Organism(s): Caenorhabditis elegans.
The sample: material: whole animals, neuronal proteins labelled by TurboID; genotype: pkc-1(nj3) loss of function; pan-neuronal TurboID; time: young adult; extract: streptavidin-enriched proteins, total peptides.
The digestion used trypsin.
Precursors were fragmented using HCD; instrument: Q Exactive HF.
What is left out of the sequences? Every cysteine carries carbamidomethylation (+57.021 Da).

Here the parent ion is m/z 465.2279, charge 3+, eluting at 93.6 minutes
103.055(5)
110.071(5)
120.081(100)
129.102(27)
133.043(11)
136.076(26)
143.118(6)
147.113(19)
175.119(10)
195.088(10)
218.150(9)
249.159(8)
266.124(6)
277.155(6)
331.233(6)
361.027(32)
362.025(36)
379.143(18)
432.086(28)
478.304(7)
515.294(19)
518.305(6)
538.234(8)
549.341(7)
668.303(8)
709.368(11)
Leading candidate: GHAGQSFCAFLAK (0.99)
Calculated mass: 1392.6609 Da; Precursor error: +0.7 ppm; Matched intensity: 56%; Bond coverage: 9 of 12; From protein: glutamate synthase (NADH) (CELE_W07E11.1, K8F7V7); Protein's organism: Caenorhabditis elegans; Measured neutral mass: 1392.662 Da
Interpreted peaks:
110.071  imm(H)
120.081  imm(F)
129.102  y1-H2O
133.043  imm(C(cam))
147.113  y1
195.088  b2
218.150  y2
266.124  b3
331.233  y3
379.143  FCA internal
478.304  y4
538.234  b6
549.341  y5
709.368  y6